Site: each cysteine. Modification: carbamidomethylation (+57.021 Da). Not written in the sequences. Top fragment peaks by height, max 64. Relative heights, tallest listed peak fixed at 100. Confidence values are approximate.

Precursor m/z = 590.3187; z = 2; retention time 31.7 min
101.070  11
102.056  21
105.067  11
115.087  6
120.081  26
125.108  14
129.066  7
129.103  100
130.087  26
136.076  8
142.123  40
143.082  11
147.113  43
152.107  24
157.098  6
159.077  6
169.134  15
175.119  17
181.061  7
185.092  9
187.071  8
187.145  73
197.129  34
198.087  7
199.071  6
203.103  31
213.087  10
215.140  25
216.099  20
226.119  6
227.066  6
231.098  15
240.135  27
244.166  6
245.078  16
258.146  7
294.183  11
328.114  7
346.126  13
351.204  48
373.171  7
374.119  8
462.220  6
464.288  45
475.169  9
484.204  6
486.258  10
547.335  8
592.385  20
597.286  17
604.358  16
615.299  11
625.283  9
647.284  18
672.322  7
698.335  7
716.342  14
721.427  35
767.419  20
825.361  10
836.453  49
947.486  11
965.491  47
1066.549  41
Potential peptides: {"LTEDEKIGFK": 0.99}
Mods: none
Calculated mass: 1178.6183 Da
Backbone bonds with an ion: 9 of 9
Precursor neutral mass: 1178.623 Da
Order not shown by the fragments: none
Fragment annotation: 102.056 [immonium E], 120.081 [immonium F], 129.103 [y1-H2O], 130.087 [y1-NH3], 147.113 [y1], 187.145 [a2], 197.129 [b2-H2O], 203.103 [int TE-CO], 213.087 [int TE-H2O], 215.140 [b2], 227.066 [int ED-H2O], 231.098 [int TE], 240.135 [int EK-H2O], 245.078 [int ED], 258.146 [int EK], 294.183 [y2], 328.114 [int TED-H2O], 346.126 [int TED], 351.204 [y3], 373.171 [int DEK], 374.119 [int EDE], 464.288 [y4], 475.169 [int TEDE], 486.258 [int DEKI], 592.385 [y5], 698.335 [b6-H2O], 716.342 [b6], 721.427 [y6], 836.453 [y7], 947.486 [y8-H2O], 965.491 [y8], 1066.549 [y9]

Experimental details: Digest: trypsin. Source instrument: Q Exactive.